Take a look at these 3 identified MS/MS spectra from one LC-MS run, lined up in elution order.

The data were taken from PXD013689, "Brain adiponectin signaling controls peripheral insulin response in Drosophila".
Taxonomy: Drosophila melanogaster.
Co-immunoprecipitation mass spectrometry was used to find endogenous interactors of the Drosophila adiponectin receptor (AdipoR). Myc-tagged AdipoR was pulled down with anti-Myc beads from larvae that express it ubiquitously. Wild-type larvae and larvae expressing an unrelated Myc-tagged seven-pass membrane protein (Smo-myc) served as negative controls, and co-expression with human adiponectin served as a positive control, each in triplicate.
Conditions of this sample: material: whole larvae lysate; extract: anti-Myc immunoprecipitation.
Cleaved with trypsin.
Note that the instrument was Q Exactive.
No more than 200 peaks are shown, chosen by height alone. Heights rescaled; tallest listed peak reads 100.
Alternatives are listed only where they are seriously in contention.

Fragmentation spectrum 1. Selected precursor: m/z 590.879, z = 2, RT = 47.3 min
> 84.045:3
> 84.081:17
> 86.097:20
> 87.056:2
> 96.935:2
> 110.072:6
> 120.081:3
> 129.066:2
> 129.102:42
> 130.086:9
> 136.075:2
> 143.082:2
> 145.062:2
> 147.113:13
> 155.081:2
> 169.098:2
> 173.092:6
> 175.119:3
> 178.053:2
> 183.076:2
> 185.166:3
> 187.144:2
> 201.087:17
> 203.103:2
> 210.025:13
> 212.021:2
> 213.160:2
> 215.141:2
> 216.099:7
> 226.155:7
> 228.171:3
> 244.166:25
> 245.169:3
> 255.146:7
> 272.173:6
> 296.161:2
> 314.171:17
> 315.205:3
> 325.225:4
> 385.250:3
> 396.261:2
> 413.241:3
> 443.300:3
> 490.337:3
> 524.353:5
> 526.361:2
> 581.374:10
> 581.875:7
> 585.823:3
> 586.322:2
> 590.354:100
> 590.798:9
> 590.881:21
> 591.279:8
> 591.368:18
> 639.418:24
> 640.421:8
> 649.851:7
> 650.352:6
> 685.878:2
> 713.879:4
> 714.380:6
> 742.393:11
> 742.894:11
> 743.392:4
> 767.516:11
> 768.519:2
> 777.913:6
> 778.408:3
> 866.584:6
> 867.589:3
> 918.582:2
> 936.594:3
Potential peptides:
  EALVKPVKAPK isolated at M+1 (prob. 99%)
Modified residues: none | Formula: C55H98N14O14 | Species: Drosophila melanogaster
Fragment assignments: 147.113 -> y1; 244.166 -> y2; 315.205 -> y3; 443.300 -> y4; 639.418 -> y6; 767.516 -> y7; 866.584 -> y8; 490.337 -> y9++; 201.087 -> b2; 314.171 -> b3; 413.241 -> b4; 936.594 -> b9; 129.102 -> y1-H2O; 130.086 -> y1-NH3; 226.155 -> y2-H2O; 183.076 -> b2-H2O; 296.161 -> b3-H2O; 918.582 -> b9-H2O; 173.092 -> a2; 581.374 -> prec-H2O++; 169.098 -> int(AP); 185.166 -> int(LV-CO); 213.160 -> int(LV); 228.171 -> int(VK); 325.225 -> int(VKP); 396.261 -> int(PVKA); 84.045 -> Imm-E-H2O; 84.081 -> Imm-K-NH3; 86.097 -> Imm-L/I; 245.169 -> y2 M+1; 581.875 -> prec-H2O++ M+1; 640.421 -> y6 M+1; 768.519 -> y7 M+1; 867.589 -> y8 M+1

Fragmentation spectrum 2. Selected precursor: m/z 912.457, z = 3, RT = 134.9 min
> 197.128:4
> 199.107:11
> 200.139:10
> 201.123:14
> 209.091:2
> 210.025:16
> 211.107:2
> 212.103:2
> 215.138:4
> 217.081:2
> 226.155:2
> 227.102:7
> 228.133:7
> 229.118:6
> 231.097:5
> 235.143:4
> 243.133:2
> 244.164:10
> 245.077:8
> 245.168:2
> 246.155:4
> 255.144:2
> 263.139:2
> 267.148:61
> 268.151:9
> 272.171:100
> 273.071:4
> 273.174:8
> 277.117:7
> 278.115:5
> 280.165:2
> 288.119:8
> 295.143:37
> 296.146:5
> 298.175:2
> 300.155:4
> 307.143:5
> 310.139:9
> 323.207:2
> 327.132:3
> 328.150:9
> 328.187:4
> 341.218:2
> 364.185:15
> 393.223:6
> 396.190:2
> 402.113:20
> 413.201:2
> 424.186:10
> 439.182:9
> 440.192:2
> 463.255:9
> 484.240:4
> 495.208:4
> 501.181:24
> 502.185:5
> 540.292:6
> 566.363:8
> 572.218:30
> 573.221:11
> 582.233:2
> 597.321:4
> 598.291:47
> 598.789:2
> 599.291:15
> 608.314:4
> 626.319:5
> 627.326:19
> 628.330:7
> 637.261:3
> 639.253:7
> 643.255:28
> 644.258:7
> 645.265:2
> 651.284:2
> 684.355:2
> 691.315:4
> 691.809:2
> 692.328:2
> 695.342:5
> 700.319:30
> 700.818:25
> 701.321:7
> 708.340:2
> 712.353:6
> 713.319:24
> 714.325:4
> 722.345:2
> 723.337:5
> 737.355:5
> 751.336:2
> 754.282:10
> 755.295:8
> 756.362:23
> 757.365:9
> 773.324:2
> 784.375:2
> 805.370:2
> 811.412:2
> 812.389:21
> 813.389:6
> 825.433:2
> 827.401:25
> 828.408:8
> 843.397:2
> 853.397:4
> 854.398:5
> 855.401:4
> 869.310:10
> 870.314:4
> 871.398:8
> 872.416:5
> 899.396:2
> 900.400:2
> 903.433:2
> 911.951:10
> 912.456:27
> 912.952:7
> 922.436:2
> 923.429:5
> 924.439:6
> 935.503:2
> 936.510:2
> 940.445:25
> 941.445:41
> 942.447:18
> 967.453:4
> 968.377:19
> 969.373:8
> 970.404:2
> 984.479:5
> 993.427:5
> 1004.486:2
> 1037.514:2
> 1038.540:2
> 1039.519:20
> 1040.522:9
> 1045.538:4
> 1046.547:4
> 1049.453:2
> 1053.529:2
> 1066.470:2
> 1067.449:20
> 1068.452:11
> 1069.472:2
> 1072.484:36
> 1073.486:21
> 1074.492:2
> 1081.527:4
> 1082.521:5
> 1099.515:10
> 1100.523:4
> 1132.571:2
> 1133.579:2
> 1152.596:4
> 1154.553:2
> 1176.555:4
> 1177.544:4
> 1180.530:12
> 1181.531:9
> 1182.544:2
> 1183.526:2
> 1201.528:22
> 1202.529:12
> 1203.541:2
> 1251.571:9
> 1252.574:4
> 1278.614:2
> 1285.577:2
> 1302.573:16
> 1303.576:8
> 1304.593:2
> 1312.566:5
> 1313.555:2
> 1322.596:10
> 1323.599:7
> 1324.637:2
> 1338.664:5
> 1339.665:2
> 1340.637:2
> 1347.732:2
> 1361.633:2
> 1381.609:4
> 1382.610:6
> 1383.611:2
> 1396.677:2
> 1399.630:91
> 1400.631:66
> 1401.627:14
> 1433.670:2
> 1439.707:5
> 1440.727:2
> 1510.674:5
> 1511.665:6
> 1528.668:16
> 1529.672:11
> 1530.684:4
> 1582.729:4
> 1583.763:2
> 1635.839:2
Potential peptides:
  TVYVYNMIDPVTGEIVQVDPNDPR isolated at M+1 (prob. 99%)
Modified residues: none | Formula: C121H188N30O40S | Species: Drosophila melanogaster
Fragment assignments: 272.171 -> y2; 598.291 -> y5; 713.319 -> y6; 812.389 -> y7; 940.445 -> y8; 1039.519 -> y9; 1152.596 -> y10; 1338.664 -> y12; 1439.707 -> y13; 1635.839 -> y15; 201.123 -> b2; 364.185 -> b3; 463.255 -> b4; 626.319 -> b5; 871.398 -> b7; 984.479 -> b8; 1099.515 -> b9; 1396.677 -> b12; 1582.729 -> b14; 255.144 -> y2-NH3; 922.436 -> y8-H2O; 923.429 -> y8-NH3; 608.314 -> b5-H2O; 722.345 -> b6-H2O; 723.337 -> b6-NH3; 853.397 -> b7-H2O; 967.453 -> b8-NH3; 1278.614 -> b11-NH3; 280.165 -> int(PVT-H2O); 288.119 -> int(TGE); 298.175 -> int(PVT); 300.155 -> int(GEI); 341.218 -> int(IVQ); 413.201 -> int(DPVT); 484.240 -> int(PVTGE); 597.321 -> int(PVTGEI); 273.174 -> y2 M+1; 599.291 -> y5 M+1; 627.326 -> b5 M+1; 628.330 -> b5 M+2; 714.325 -> y6 M+1; 813.389 -> y7 M+1; 854.398 -> b7-H2O M+1; 855.401 -> b7-H2O M+2; 924.439 -> y8-NH3 M+1; 941.445 -> y8 M+1; 942.447 -> y8 M+2; 1040.522 -> y9 M+1; 1100.523 -> b9 M+1; 1339.665 -> y12 M+1

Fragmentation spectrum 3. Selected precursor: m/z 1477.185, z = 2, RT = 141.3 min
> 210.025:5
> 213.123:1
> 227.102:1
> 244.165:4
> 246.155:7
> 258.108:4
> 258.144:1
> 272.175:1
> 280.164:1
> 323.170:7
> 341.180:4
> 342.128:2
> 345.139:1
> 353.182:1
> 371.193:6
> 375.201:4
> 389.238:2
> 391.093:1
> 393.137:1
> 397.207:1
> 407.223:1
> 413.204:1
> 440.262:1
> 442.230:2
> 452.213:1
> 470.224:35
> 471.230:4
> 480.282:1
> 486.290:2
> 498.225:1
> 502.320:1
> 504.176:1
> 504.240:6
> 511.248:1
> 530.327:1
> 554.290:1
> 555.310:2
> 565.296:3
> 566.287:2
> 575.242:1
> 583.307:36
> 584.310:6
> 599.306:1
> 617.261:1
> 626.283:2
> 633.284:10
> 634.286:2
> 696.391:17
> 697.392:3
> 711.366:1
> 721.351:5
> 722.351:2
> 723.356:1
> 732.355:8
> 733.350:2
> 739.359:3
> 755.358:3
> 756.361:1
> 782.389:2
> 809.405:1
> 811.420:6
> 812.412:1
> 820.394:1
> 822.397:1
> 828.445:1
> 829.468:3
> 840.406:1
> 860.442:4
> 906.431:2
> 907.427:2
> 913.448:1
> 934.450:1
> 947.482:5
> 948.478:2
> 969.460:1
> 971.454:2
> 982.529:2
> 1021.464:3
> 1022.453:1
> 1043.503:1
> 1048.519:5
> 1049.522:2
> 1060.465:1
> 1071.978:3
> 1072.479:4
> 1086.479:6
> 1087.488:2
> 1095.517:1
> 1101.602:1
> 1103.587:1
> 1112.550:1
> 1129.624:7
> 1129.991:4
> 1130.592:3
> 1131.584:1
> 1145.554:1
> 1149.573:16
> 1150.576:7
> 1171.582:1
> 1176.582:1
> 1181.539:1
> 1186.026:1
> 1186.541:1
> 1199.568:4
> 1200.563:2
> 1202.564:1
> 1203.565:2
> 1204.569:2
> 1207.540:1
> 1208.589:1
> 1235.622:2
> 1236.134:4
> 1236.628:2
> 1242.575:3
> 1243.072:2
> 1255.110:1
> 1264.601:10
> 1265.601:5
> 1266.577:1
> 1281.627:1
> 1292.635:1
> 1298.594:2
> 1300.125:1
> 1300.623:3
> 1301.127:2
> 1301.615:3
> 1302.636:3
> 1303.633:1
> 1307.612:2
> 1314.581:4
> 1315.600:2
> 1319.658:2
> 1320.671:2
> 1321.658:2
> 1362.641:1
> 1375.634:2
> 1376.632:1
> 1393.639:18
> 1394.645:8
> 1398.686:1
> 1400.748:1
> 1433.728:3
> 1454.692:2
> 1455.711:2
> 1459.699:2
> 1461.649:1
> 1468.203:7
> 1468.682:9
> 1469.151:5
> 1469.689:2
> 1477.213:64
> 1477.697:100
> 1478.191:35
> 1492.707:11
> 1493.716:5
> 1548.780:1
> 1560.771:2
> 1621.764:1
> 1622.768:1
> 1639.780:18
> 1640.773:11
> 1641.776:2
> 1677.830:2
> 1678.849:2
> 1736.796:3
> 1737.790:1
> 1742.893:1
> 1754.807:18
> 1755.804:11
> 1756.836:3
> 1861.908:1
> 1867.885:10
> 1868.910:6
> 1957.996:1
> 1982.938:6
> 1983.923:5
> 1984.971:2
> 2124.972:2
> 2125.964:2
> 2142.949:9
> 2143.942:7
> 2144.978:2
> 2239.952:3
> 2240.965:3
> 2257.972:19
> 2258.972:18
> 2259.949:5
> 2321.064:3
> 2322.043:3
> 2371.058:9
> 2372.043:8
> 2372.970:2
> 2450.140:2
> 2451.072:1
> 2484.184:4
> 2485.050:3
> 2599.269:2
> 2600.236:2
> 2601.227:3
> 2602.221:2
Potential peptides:
  [Delta:H(2)C(2)]-VSQELIDC[Carbamidomethyl]DIDFVEDTTSKVEEEAR (prob. 90%)
Modified residues: an acetaldehyde adduct on the N-terminus and carbamidomethylation on C8 | Species: Drosophila melanogaster
Fragment assignments: 246.155 -> y2; 375.201 -> y3; 504.240 -> y4; 633.284 -> y5; 732.355 -> y6; 860.442 -> y7; 947.482 -> y8; 1048.519 -> y9; 1149.573 -> y10; 1264.601 -> y11; 1393.639 -> y12; 1492.707 -> y13; 1639.780 -> y14; 820.394 -> y14++; 1754.807 -> y15; 1867.885 -> y16; 934.450 -> y16++; 1982.938 -> y17; 2142.949 -> y18; 1071.978 -> y18++; 2257.972 -> y19; 2371.058 -> y20; 1186.026 -> y20++; 1242.575 -> y21++; 213.123 -> b2; 341.180 -> b3; 470.224 -> b4; 583.307 -> b5; 696.391 -> b6; 811.420 -> b7; 971.454 -> b8; 1086.479 -> b9; 1199.568 -> b10; 1314.581 -> b11; 1461.649 -> b12; 2321.064 -> b20; 2450.140 -> b21; 1375.634 -> y12-H2O; 1621.764 -> y14-H2O; 1736.796 -> y15-H2O; 2239.952 -> y19-H2O; 1298.594 -> y22-NH3++; 323.170 -> b3-H2O; 452.213 -> b4-H2O; 565.296 -> b5-H2O; 566.287 -> b5-NH3; 1181.539 -> b10-H2O; 442.230 -> a4; 555.310 -> a5; 1468.682 -> prec-NH3++; 258.108 -> int(QE); 345.139 -> int(SQE); 353.182 -> int(QEL-H2O); 371.193 -> int(QEL); 391.093 -> int(DC[Carbamidomethyl]D); 504.176 -> int(IDC[Carbamidomethyl]D); 471.230 -> b4 M+1; 584.310 -> b5 M+1; 634.286 -> y5 M+1; 697.392 -> b6 M+1; 948.478 -> y8 M+1; 1049.522 -> y9 M+1; 1072.479 -> y18++ M+1; 1087.488 -> b9 M+1; 1150.576 -> y10 M+1; 1200.563 -> b10 M+1; 1243.072 -> y21++ M+1; 1265.601 -> y11 M+1; 1376.632 -> y12-H2O M+1; 1394.645 -> y12 M+1; 1493.716 -> y13 M+1; 1622.768 -> y14-H2O M+1; 1640.773 -> y14 M+1; 1641.776 -> y14 M+2; 1737.790 -> y15-H2O M+1; 1755.804 -> y15 M+1; 2143.942 -> y18 M+1; 2240.965 -> y19-H2O M+1; 2258.972 -> y19 M+1; 2372.043 -> y20 M+1